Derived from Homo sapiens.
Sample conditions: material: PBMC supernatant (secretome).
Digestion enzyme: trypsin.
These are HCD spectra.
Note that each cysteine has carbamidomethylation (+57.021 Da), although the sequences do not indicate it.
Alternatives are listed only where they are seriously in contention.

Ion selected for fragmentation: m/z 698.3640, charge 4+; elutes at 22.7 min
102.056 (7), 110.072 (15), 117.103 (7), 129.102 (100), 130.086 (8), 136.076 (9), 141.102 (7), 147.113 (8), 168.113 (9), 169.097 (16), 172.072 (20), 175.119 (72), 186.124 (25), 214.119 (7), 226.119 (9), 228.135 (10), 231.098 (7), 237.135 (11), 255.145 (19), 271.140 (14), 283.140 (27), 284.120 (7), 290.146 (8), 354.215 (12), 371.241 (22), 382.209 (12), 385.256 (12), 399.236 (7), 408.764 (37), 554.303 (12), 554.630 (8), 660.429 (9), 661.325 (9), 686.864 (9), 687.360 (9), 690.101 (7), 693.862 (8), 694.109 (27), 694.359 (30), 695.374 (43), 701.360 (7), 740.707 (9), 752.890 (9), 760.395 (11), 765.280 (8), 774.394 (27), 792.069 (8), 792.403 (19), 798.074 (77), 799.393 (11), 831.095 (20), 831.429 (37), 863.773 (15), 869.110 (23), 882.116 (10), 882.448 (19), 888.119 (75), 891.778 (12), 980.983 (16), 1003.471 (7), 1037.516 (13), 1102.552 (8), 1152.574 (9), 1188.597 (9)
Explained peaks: y20+++ (798.074); y23+++ (888.119); y1 (175.119); y11++ (695.374); y6++ (408.764); y21+++ 13C (831.429); prec-NH3++++ 13C (694.359); prec-NH3++++ (694.109); b3-NH3 (283.140); y19+++ (774.394); b2 (186.124); y22+++ (869.110); a4 (371.241); int. GN (172.072); y21+++ (831.095); b2-NH3 (169.097); y16-NH3++ (980.983); int. GNV (271.140); y3 (385.256); b4-NH3 (382.209); y19-NH3++ (1152.574); y11-NH3++ 13C (687.360); y18+++ (740.707); b2-H2O (168.113); y12++ (752.890); y11-NH3++ (686.864); prec-H2O++++ (693.862); b4 (399.236); int. NV (214.119); E immonium (102.056); int. TE (231.098)
Interpretation: KGNVATEISTERDLGQCDRFKPIR (99%)
Bonds covered: 11 of 23
Source protein: Apolipoprotein B-100 (APOB, P04114)
Protein's organism: Homo sapiens